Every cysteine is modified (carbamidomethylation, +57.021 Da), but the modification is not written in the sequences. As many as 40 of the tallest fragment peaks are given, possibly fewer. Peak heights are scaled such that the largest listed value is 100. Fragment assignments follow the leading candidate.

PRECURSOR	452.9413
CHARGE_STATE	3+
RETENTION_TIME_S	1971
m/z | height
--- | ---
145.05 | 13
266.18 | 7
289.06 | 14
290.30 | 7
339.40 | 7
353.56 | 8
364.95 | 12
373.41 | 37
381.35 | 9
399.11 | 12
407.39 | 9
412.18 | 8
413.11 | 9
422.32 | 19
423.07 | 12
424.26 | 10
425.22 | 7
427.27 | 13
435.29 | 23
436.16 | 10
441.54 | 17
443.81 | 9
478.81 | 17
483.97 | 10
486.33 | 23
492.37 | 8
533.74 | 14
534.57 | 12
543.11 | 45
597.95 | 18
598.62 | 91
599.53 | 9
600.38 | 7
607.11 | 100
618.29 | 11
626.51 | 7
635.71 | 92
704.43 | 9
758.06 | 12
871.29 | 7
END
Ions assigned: 145.05: b2, 373.41: y3, 427.27: b8-H2O 2+, 478.81: y8 2+, 483.97: b9-H2O 2+, 486.33: y4, 543.11: y9 2+, 607.11: y10 2+, 626.51: y11-H2O 2+, 635.71: y11 2+, 871.29: b8
Ranking: {"SGQEIDKLLILK": "99%"}
Elemental formula: C61H109N15O19; Calculated monoisotopic mass: 1355.8024 Da; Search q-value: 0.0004; Order not fixed by the main ion series: I5-L8, I10-K12

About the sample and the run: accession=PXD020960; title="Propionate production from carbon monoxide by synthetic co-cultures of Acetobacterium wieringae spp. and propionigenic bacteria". Species in the dataset: Acetobacterium wieringae and Anaerotignum neopropionicum DSM 3847. Cell pellets lysed in SDS buffer with sonication; 60 µg protein run shortly on SDS-PAGE, lane cut into four slices, reduced, alkylated, in-gel trypsin digested, C18 cleanup; nanoLC C18 reversed phase, LTQ-Orbitrap XL positive mode, data-dependent CID MS/MS, label-free quantitation. Recorded for this sample: strain: Acetobacterium wieringae strain JM + Anaerotignum neopropionicum DSM 3847; material: cell pellet; treatment: carbon monoxide with 20 mM acetate; medium: basal medium with 1 mM formate, 0.1 g/L yeast extract, 20 mM acetate, CO/N2/CO2 (50:30:20) headspace; time: day 4; extract: SDS lysate, in-gel trypsin digest; fraction: gel slice 2. The protein sample was treated with trypsin for digestion. Fragmentation type: CID. Fragment tolerance: 0.5 m/z.